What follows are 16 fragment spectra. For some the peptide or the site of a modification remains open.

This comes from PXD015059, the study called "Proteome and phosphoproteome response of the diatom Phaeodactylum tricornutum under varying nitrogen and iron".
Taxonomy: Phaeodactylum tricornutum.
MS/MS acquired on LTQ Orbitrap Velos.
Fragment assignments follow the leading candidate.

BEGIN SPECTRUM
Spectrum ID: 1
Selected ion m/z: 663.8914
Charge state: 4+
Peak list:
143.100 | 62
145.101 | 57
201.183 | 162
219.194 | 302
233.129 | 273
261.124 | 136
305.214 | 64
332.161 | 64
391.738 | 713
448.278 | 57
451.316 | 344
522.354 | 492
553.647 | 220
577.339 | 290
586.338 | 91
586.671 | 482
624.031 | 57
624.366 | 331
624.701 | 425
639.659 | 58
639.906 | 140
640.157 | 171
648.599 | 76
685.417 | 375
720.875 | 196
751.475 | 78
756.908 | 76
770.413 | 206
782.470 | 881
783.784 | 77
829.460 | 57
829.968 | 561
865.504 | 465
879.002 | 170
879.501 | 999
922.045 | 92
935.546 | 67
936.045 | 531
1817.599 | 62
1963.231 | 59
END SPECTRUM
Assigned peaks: none made
Top candidate: unknown

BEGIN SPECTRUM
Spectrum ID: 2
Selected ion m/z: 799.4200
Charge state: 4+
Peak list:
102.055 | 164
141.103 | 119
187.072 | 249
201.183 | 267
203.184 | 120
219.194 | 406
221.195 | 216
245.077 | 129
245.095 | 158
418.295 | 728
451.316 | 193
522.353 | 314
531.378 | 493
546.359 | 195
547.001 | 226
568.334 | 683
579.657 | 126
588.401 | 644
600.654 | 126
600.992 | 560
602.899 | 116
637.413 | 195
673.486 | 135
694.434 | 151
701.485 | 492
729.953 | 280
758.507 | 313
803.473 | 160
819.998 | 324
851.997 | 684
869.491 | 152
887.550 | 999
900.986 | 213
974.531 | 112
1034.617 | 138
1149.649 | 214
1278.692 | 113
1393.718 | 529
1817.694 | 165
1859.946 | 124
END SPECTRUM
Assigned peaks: 887.550 = b6, 418.295 = b1, 851.997 = y10-H3PO4^2, 588.401 = b3, 600.992 = y10^3, 1393.718 = b10, 531.378 = b2, 701.485 = b4, 522.353 = y2, 758.507 = b5, 729.953 = y8-H3PO4^2, 187.072 = int. GE, 1149.649 = b8, 900.986 = y10^2, 546.359 = y4^2, 637.413 = y6-H3PO4^2, 451.316 = y1, 102.055 = imm(E), 803.473 = y9-H3PO4^2, 245.095 = int. PM[Oxidation], 694.434 = y7-H3PO4^2, 1034.617 = b7, 673.486 = a4, 245.077 = int. DE, 602.899 = y5^2, 1278.692 = b9
Top candidate: [iTRAQ8plex]-LLGLGEFDEDPM[Oxidation]ANS[Phospho]LHK[iTRAQ8plex]AK[iTRAQ8plex] via the M+1 peak
Confidence in the match: 0.99
Intensity explained: 73%; Residues the ladder does not order: P11-S15, H17-K18

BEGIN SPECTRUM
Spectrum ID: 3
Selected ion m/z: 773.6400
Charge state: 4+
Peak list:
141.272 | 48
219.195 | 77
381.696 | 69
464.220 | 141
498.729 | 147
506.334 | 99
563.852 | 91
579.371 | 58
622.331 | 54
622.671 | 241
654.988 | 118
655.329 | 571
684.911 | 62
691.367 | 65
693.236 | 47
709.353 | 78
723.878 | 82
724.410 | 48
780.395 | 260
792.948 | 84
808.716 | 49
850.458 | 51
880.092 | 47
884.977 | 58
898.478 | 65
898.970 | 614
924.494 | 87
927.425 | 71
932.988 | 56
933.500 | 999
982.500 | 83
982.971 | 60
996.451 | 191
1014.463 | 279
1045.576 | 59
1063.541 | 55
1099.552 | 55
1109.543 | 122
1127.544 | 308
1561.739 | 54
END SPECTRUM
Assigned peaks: none made
Top candidate: unknown

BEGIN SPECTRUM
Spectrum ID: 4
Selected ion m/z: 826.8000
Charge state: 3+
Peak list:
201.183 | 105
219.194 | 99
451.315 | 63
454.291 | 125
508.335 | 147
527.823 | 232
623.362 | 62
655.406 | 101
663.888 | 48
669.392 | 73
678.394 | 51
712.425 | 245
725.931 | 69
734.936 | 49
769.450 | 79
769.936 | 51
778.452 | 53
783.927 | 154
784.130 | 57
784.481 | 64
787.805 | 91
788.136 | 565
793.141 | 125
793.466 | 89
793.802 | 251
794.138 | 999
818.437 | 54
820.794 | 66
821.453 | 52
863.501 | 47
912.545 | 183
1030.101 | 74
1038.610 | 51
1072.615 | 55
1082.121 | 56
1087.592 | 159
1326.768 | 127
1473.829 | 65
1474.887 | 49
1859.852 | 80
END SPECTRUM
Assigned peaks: 794.138 = precursor-H3PO4^3, 712.425 = y4, 527.823 = b4-H3PO4^2, 912.545 = y6, 783.927 = b8^2, 508.335 = y2, 1326.768 = y10, 454.291 = b3-H3PO4^2, 655.406 = y3, 820.794 = precursor-H2O^3, 1473.829 = y11, 451.315 = y1, 818.437 = b9-H2O^2, 778.452 = b9-H3PO4^2, 678.394 = b7-H3PO4^2, 734.936 = b8-H3PO4^2, 663.888 = y10^2, 863.501 = b11-H3PO4^2
Top candidate: [iTRAQ8plex]-K[iTRAQ8plex]ST[Phospho]FPFGISLGFGK[iTRAQ8plex]
Confidence in the match: 0.60
Alternative assignments: [iTRAQ8plex]-K[iTRAQ8plex]S[Phospho]TFPFGISLGFGK[iTRAQ8plex] (confidence 0.40)
The fragments leave the site open.

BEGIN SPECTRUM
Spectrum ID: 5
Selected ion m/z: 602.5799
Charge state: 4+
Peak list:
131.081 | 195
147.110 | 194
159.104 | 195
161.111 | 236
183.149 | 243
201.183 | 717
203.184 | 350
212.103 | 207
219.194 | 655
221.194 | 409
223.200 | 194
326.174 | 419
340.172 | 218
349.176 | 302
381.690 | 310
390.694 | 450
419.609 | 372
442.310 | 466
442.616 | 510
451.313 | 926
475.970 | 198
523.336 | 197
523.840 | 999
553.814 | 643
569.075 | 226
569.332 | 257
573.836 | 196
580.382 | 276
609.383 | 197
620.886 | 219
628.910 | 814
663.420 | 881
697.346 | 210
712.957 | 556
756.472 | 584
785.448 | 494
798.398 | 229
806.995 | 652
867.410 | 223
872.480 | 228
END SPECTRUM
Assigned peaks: 523.840 = y3^2, 451.313 = y1, 663.420 = y6-H3PO4^2, 628.910 = y5^2, 806.995 = y9-H3PO4^2, 756.472 = y8-H3PO4^2, 712.957 = y7-H3PO4^2, 442.310 = y2^2, 419.609 = y5^3, 580.382 = y4^2, 798.398 = b5, 867.410 = b6-H2O, 697.346 = b4
Top candidate: [iTRAQ8plex]-SM[Oxidation]GTTSVS[Phospho]PIYK[iTRAQ8plex]K[iTRAQ8plex]
Confidence in the match: 0.98
Intensity explained: 45%; Residues the ladder does not order: S1-T4, S6-S8

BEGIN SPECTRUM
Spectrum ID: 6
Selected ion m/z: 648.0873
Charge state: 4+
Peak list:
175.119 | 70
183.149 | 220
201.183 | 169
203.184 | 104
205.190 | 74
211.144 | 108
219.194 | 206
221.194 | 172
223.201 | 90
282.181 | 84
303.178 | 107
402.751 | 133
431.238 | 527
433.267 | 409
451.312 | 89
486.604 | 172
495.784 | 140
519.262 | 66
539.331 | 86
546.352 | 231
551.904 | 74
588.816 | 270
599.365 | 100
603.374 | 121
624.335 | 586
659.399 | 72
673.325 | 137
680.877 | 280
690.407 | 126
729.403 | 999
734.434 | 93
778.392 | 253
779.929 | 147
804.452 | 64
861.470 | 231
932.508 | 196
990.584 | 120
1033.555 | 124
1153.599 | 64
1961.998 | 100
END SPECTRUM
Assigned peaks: 729.403 = y11-H3PO4^2, 624.335 = y9-H3PO4^2, 433.267 = b1, 680.877 = y10-H3PO4^2, 588.816 = y8-H3PO4^2, 778.392 = y11^2, 861.470 = b6, 546.352 = b2, 183.149 = int. PL-CO, 932.508 = b7, 779.929 = y12-H3PO4^2, 495.784 = y6-H3PO4^2, 673.325 = y9^2, 402.751 = y4-H3PO4^2, 690.407 = b4, 1033.555 = b8, 603.374 = b3, 211.144 = int. PL, 303.178 = y2, 282.181 = int. PLA, 175.119 = y1, 519.262 = y11^3, 804.452 = b5
Top candidate: [iTRAQ8plex]-QIGSNGATPLAADADK[iTRAQ8plex]S[Phospho]QR via the M+1 peak
Confidence in the match: 0.99
Intensity explained: 69%; Residues the ladder does not order: P9-L10, A11-S17

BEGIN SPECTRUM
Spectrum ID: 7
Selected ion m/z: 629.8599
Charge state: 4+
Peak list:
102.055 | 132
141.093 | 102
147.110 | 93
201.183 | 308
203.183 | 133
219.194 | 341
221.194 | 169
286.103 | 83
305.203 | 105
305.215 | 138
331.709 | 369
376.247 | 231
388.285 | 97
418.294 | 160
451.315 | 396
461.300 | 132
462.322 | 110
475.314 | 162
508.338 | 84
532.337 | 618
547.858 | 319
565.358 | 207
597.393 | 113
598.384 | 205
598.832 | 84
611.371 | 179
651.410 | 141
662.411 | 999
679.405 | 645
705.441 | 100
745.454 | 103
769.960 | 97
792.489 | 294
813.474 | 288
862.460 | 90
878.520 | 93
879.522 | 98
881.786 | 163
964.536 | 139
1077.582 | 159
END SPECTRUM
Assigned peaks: 662.411 = y4, 679.405 = b3, 532.337 = b2, 451.315 = y1, 331.709 = y4^2, 547.858 = y5^2, 792.489 = b4, 813.474 = y10-H3PO4^2, 565.358 = y3, 418.294 = b1, 1077.582 = b7-H3PO4, 651.410 = a3, 305.215 = tag ion, 102.055 = imm(E), 597.393 = y6^2, 705.441 = y8-H3PO4^2, 879.522 = b5, 769.960 = y9-H3PO4^2, 878.520 = b10-H3PO4^2, 862.460 = y10^2, 508.338 = y2
Top candidate: [iTRAQ8plex]-LNFLSES[Phospho]FVK[iTRAQ8plex]PGGK[iTRAQ8plex] via the M+1 peak
Confidence in the match: 0.99
Intensity explained: 65%; Residues the ladder does not order: E6-F8

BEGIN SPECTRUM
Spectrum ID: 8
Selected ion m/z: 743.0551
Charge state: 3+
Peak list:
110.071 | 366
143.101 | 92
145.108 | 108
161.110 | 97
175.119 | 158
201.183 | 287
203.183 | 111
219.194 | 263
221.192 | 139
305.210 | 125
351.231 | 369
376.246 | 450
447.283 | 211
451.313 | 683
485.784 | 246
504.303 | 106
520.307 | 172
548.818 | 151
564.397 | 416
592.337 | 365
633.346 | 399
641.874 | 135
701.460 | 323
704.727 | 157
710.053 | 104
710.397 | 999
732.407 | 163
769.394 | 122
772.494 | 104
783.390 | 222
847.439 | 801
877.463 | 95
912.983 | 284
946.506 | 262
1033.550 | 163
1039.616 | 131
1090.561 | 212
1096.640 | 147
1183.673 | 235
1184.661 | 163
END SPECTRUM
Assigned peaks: none made
Top candidate: no reliable match

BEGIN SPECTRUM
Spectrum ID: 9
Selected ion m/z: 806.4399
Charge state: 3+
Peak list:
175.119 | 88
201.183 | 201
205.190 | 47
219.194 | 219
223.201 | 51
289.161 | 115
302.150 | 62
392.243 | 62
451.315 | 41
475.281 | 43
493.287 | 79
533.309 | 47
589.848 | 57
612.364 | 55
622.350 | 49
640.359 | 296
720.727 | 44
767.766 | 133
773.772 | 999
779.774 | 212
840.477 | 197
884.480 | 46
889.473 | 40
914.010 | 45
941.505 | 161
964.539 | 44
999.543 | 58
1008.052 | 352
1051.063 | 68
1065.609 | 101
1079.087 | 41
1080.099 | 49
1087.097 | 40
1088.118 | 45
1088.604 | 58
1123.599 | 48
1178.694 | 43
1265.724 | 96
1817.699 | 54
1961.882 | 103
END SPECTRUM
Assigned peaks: 773.772 = precursor-H3PO4^3, 640.359 = b3, 840.477 = y13-H3PO4^2, 941.505 = b6, 289.161 = y2, 1065.609 = y7-H3PO4, 1265.724 = y9-H3PO4, 175.119 = y1, 493.287 = b2, 302.150 = int. PFG, 392.243 = b1, 589.848 = y8-H3PO4^2, 612.364 = a3, 622.350 = b3-H2O, 1123.599 = b8-H2O, 533.309 = y7-H3PO4^2, 884.480 = b5, 914.010 = y14-H3PO4^2, 964.539 = y15-H3PO4^2, 1178.694 = y8-H3PO4, 475.281 = b2-H2O, 889.473 = y13^2
Top candidate: [iTRAQ8plex]-STFPFGISLGFGK[iTRAQ8plex]T[Phospho]NR
Confidence in the match: 0.99
Intensity explained: 60%; Residues the ladder does not order: P4-F5, I7-T14

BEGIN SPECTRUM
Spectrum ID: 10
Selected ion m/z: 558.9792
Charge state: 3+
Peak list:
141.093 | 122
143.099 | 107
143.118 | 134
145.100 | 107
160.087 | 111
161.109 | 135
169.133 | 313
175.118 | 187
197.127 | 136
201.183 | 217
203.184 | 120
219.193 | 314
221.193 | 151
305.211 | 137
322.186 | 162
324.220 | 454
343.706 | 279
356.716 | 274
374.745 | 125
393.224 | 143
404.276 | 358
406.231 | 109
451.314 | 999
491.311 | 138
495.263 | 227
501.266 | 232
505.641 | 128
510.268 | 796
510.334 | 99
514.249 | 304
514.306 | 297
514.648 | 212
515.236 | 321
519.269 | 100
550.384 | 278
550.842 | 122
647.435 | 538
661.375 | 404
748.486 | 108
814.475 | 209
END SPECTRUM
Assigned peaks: 451.314 = y1, 647.435 = y3, 324.220 = y3^2, 661.375 = b4-H3PO4, 404.276 = b1, 550.384 = y2, 491.311 = b2, 305.211 = tag ion, 374.745 = y4^2, 748.486 = y4
Top candidate: [iTRAQ8plex]-VSTS[Phospho]PATPVK[iTRAQ8plex]
Confidence in the match: 0.80
Alternative assignments: [iTRAQ8plex]-VST[Phospho]SPATPVK[iTRAQ8plex] (confidence 0.15)
The fragments leave the site open.

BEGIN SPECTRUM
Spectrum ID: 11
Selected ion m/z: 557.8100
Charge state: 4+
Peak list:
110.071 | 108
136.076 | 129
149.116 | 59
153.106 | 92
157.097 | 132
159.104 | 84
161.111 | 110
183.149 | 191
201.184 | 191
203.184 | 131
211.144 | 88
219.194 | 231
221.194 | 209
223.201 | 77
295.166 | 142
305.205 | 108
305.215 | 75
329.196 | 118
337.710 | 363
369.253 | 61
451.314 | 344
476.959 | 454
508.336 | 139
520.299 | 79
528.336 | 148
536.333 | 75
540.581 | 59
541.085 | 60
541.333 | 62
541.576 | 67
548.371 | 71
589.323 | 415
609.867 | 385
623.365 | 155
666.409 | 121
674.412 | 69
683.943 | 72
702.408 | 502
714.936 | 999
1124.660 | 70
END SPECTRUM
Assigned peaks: 714.936 = y7^2, 702.408 = b4-H3PO4, 476.959 = y7^3, 589.323 = b3-H3PO4, 609.867 = y5^2, 451.314 = y1, 183.149 = int. IP-CO, 623.365 = y3, 528.336 = y4^2, 508.336 = y2, 136.076 = imm(Y), 666.409 = y6^2, 211.144 = int. IP, 520.299 = b2, 305.215 = tag ion
Top candidate: [iTRAQ8plex]-SQS[Phospho]IPIYK[iTRAQ8plex]DGK[iTRAQ8plex]
Confidence in the match: 0.90
Alternative assignments: [iTRAQ8plex]-S[Phospho]QSIPIYK[iTRAQ8plex]DGK[iTRAQ8plex] (confidence 0.05)
The fragments leave the site open.
Intensity explained: 60%; Residues the ladder does not order: S1-Q2, S3-I4

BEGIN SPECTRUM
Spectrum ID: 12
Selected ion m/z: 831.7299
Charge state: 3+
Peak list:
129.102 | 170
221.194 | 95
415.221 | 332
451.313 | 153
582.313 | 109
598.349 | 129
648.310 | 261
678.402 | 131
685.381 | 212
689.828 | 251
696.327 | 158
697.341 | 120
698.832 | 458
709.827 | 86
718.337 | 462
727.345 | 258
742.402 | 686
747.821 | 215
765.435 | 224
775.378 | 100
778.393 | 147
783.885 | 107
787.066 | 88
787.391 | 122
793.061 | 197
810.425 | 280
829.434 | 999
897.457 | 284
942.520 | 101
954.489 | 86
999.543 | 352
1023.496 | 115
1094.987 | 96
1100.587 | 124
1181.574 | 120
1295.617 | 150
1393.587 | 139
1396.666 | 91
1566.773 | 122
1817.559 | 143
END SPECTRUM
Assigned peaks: 829.434 = y5, 742.402 = y4, 999.543 = y7, 415.221 = y5^2, 897.457 = b5, 810.425 = b4, 765.435 = y5-CH4SO, 685.381 = y3, 451.313 = y1, 1295.617 = b10-H3PO4, 1393.587 = b10, 678.402 = y4-CH4SO, 598.349 = y2, 1100.587 = y8, 1566.773 = b13-H3PO4, 697.341 = b3, 1181.574 = b9-H3PO4, 1023.496 = b7-H3PO4, 582.313 = b2, 942.520 = y6, 1396.666 = b11-H3PO4
Top candidate: [iTRAQ8plex]-NYDLSGS[Phospho]TGNTGLSGSM[Oxidation]K[iTRAQ8plex]
Confidence in the match: 0.75
Alternative assignments: [iTRAQ8plex]-NYDLSGST[Phospho]GNTGLSGSM[Oxidation]K[iTRAQ8plex] (confidence 0.20)
The fragments leave the site open.

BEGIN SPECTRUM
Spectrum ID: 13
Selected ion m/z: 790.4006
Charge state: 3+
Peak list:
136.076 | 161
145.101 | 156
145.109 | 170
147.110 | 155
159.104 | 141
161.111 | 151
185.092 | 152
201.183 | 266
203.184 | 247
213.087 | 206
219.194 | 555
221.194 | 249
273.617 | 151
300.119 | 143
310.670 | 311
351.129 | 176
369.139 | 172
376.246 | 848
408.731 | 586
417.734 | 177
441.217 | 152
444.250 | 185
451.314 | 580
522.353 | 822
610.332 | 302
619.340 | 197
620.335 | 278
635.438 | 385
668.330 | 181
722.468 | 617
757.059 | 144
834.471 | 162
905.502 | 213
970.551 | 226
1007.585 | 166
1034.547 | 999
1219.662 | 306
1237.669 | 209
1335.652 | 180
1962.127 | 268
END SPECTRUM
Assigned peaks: 1034.547 = b7, 376.246 = b1, 522.353 = y2, 722.468 = y4, 451.314 = y1, 635.438 = y3, 620.335 = b3, 970.551 = b7-CH4SO, 905.502 = b6, 1237.669 = y9-H3PO4, 213.087 = int. PD, 619.340 = y9-H3PO4^2, 668.330 = y9^2, 1335.652 = y9, 834.471 = b5, 185.092 = int. PD-CO
Top candidate: [iTRAQ8plex]-APM[Oxidation]LTAEPDS[Phospho]SFSLAK[iTRAQ8plex]
Confidence in the match: 0.55
Alternative assignments: [iTRAQ8plex]-APM[Oxidation]LTAEPDSS[Phospho]FSLAK[iTRAQ8plex] (confidence 0.40)
The fragments leave the site open.

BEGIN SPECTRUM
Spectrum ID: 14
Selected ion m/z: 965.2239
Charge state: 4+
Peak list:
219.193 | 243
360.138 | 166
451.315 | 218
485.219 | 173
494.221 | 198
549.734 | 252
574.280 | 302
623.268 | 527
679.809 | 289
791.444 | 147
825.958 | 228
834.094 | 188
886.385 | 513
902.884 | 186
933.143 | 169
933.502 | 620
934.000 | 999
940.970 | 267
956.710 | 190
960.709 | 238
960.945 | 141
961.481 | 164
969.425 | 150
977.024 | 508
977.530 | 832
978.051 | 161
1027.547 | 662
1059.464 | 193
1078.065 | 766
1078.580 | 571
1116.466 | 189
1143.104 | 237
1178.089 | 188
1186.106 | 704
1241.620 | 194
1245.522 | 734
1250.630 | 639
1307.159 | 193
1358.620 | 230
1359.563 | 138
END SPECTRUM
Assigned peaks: none made
Top candidate: not identified

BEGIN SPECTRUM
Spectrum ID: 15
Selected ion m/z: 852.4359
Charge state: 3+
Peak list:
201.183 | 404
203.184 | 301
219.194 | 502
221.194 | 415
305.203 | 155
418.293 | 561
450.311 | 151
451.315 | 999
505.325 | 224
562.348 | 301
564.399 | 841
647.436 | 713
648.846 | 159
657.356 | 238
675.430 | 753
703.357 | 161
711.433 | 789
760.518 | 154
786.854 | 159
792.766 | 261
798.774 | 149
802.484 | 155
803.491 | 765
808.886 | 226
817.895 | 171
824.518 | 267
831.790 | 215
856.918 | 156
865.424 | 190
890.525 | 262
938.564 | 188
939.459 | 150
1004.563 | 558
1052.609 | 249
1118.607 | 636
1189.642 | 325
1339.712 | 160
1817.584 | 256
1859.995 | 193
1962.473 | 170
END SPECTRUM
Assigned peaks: 451.315 = y1, 564.399 = y2, 711.433 = y3, 803.491 = b5, 675.430 = b4, 647.436 = a4, 1118.607 = b8, 418.293 = b1, 1004.563 = b7, 1189.642 = b9, 562.348 = b3, 824.518 = y4, 890.525 = b6, 1052.609 = y6, 505.325 = b2, 938.564 = y5, 760.518 = y4-CH4SO
Top candidate: [iTRAQ8plex]-LSGLQSNNAS[Phospho]M[Oxidation]NNLM[Oxidation]LK[iTRAQ8plex]
Confidence in the match: 0.90
Intensity explained: 63%; Residues the ladder does not order: S10-M11

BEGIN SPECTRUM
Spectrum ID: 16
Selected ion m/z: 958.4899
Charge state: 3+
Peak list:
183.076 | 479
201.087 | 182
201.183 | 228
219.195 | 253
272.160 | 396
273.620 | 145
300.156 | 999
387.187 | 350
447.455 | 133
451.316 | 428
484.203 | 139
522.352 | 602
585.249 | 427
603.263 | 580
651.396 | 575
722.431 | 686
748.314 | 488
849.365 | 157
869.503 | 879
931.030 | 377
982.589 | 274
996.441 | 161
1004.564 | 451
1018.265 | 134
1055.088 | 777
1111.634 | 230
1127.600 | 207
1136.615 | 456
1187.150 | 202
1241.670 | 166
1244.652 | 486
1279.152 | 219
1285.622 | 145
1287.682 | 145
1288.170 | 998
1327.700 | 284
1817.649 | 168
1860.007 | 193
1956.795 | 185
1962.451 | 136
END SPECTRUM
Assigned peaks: 869.503 = y5, 1055.088 = y13^2, 722.431 = y4, 522.352 = y2, 651.396 = y3, 1004.564 = y12^2, 451.316 = y1, 931.030 = y11^2, 1327.700 = y9, 982.589 = y6, 1111.634 = y7
Top candidate: [iTRAQ8plex]-DTY[Phospho]TFTK[iTRAQ8plex]SEEIFAEAK[iTRAQ8plex] via the M+1 peak
Confidence in the match: 0.70
Alternative assignments: [iTRAQ8plex]-DT[Phospho]YTFTK[iTRAQ8plex]SEEIFAEAK[iTRAQ8plex] via the M+1 peak (confidence 0.20); [iTRAQ8plex]-DTYT[Phospho]FTK[iTRAQ8plex]SEEIFAEAK[iTRAQ8plex] via the M+1 peak (confidence 0.05)
The fragments leave the site open.